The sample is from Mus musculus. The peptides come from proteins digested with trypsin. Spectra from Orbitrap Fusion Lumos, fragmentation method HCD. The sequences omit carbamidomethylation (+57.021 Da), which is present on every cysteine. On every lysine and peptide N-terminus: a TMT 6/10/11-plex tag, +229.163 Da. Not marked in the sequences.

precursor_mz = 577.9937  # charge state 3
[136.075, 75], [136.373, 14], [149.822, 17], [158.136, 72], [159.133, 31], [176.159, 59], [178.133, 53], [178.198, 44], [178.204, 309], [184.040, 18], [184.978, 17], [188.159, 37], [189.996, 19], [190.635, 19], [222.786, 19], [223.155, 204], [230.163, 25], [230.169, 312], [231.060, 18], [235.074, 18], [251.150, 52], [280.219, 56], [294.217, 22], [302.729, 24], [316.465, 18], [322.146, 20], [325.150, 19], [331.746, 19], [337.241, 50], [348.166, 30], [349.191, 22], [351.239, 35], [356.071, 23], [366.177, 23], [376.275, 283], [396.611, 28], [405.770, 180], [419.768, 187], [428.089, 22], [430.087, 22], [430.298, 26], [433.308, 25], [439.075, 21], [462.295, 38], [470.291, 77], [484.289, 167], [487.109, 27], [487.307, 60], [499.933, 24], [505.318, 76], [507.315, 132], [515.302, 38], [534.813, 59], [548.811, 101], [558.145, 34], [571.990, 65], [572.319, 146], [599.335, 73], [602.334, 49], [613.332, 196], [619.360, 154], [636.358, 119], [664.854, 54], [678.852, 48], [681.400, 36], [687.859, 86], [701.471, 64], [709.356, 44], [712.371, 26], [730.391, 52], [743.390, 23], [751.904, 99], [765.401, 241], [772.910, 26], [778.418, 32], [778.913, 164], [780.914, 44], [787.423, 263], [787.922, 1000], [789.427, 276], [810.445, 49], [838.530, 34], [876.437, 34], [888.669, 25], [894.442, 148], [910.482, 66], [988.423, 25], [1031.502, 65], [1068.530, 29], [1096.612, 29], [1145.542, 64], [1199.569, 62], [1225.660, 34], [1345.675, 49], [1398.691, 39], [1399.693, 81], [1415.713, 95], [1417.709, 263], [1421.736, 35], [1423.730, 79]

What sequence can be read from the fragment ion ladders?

In neutral form, the 3+ precursor at m/z 577.9937 has a mass of 1730.959 Da.

y-ion series, C-terminus onward, starting at 19.018 (water plus a proton):
y1 376.275: +357.257 = K(+229.16)
y2 507.315: +131.040 = M
y3 636.358: +129.043 = E
y4 765.401: +129.043 = E
y5 894.442: +129.041 = E
y6 1031.502: +137.060 = H
y7 1145.542: +114.040 = N
Whole peptide (MH+) minus the last y ion: 586.42 = K(+229.16) with the terminal +229.16

b series read N-terminus first; origin at a proton (1.007):
b2 701.471: +700.464 = a gap that may be K(+229.16) + N, after taking off the terminal +229.16 (this step gives no order)
b3 838.530: +137.059 = H
b5 1096.612: +258.082 = possibly E + E
b6 1225.660: +129.048 = E
Last b ion to whole peptide (MH+, less water): 488.30 = a gap that may be K(+229.16) + M (this step gives no order)

We match the spectrum to KNHEEEMK, calculated mass 1730.959 Da.

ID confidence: high, 99%
Interpreted peaks: 376.275 is y1, 507.315 is y2, 636.358 is y3, 765.401 is y4, 894.442 is y5, 1031.502 is y6, 1145.542 is y7, 294.217 is b1^2, 701.471 is b2, 351.239 is b2^2, 838.530 is b3, 419.768 is b3^2, 484.289 is b4^2, 1096.612 is b5, 548.811 is b5^2, 1225.660 is b6, 613.332 is b6^2, 678.852 is b7^2, 876.437 is y5-H2O, 571.990 is prec-H2O^3, 572.319 is prec-NH3^3, 230.169 is intact tag